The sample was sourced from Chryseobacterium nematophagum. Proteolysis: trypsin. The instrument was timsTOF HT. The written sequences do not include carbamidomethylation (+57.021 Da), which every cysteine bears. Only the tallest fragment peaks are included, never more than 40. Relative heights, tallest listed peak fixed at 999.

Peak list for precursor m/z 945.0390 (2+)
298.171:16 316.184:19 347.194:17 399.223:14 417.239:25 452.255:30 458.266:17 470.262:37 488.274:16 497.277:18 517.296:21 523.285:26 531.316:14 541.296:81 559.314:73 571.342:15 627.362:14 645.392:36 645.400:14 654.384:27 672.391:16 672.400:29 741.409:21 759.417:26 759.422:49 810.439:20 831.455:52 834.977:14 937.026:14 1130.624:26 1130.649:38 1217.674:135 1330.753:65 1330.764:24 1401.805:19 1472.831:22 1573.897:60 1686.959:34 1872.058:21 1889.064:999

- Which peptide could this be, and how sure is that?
    TTLTAAISSVLAN[Deamidated]KGLAEK [0.90]

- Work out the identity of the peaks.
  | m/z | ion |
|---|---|
| 298.171 | b_3-H2O |
| 316.184 | b_3 |
| 347.194 | y_3 |
| 399.223 | b_4-H2O |
| 417.239 | b_4 |
| 470.262 | b_5-H2O |
| 488.274 | b_5 |
| 517.296 | y_5 |
| 531.316 | a_6 |
| 541.296 | b_6-H2O |
| 559.314 | b_6 |
| 645.392 | y_6 |
| 654.384 | b_7-H2O |
| 672.391 | b_7 |
| 741.409 | b_8-H2O |
| 759.422 | b_8 |
| 831.455 | y_8 |
| 834.977 | y_17-H2O++ |
| 1130.649 | y_11 |
| 1217.674 | y_12 |
| 1330.753 | y_13 |
| 1401.805 | y_14 |
| 1472.831 | y_15 |
| 1573.897 | y_16 |
| 1686.959 | y_17 |
| 1889.064 | prec |

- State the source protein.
  Elongation factor Tu (tuf, A0A3M7L765), residues 26 to 44.

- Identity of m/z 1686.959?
  For m/z 1686.959, the assignment is y_17: the last 17 residues (LTAAISSVLANKGLAEK), charge 1+.